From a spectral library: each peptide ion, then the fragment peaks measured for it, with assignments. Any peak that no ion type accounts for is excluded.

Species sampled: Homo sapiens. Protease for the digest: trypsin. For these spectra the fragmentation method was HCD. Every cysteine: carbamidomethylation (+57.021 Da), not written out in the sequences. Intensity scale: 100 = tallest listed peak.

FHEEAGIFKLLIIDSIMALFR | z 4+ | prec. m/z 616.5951
120.081 5 imm F
175.119 11 y1
199.181 5 internal LL-CO
203.086 5 internal MA
227.176 6 internal LL
285.135 19 b2
305.162 7 y2-NH3
319.179 4 y5^2
322.188 13 y2
414.179 7 b3
435.273 25 y3
506.310 66 y4
543.223 4 b4
586.810 13 b10^2
614.260 7 b5
637.351 100 y5
643.354 21 b11^2
671.280 9 b6
699.895 24 b12^2
750.436 7 y6
784.365 21 b7
813.952 7 b14^2
814.453 10 b14^2 M+1
837.467 8 y7
848.460 8 b15-H2O^2
857.464 5 b15^2
857.968 6 b15^2 M+1
931.432 13 b8
952.494 9 y8
Reliability: 0.99